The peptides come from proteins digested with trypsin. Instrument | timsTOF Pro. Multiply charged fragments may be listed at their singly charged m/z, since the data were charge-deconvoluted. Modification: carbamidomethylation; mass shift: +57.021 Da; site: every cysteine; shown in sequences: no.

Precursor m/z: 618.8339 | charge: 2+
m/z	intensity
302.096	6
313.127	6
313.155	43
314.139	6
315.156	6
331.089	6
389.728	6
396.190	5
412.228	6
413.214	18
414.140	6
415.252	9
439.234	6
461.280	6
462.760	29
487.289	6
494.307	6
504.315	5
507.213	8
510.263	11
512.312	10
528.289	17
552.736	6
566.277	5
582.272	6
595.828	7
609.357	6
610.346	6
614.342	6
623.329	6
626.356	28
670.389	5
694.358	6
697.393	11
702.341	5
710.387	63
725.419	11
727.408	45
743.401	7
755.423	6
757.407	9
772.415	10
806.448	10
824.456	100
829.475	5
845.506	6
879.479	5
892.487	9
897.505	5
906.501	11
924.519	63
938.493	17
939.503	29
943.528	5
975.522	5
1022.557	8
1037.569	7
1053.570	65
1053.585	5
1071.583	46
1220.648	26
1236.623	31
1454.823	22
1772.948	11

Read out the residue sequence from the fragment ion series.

The 2+ precursor ion, m/z 618.8339, has neutral mass 1235.653 Da.

y ladder (C-terminus first), start = water + proton (19.018):
y2 313.155: +294.137 = a mass that would fit F + F
y 626.356: +313.201 = an unread stretch
y 727.408: +101.052 = T
y 824.456: +97.048 = P
y 938.493: +114.037 = N
y 1037.569: +99.076 = V
Subtract the last y ion from the whole peptide (MH+): 199.09 = tentatively A + Q, order unknown

In the b series, reading runs from the N-terminus and begins at a proton (1.007):
b 413.214: +412.207 = an unread stretch
b 510.263: +97.049 = P
b 710.387: +200.124 = tentatively L/I + S, or T + V, order unknown
b 924.519: +214.132 = tentatively L/I + T, order unknown
b 1071.583: +147.064 = F
Taking water and the last b ion from MH+ leaves 147.07 = F

The complement of y 626.356 lies 99.08 from b 710.387: V

So far the sequence reads [gap 199.09]VNPTV[gap 214.132]FF, with masses in place of the unread parts.

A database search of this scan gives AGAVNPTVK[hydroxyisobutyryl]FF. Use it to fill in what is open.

The gap of 199.09 is AGA, calculated 199.096.
The gap of 214.132 is K[hydroxyisobutyryl], calculated 214.132.
Its calculated mass is 1235.655 Da, and the precursor gives 1235.653.

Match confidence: 90%
Peak assignments: 313.155 -> y2 | 396.190 -> b5-NH3 | 413.214 -> b5 | 415.252 -> internal TVK[hydroxyisobutyryl] | 461.280 -> internal VK[hydroxyisobutyryl]F | 462.760 -> b9++ | 510.263 -> b6 | 512.312 -> internal PTVK[hydroxyisobutyryl] | 626.356 -> y4 | 710.387 -> b8 | 727.408 -> y5 | 806.448 -> y6-H2O | 824.456 -> y6 | 906.501 -> b9-H2O | 924.519 -> b9 | 938.493 -> y7 | 1037.569 -> y8 | 1053.570 -> b10-H2O | 1071.583 -> b10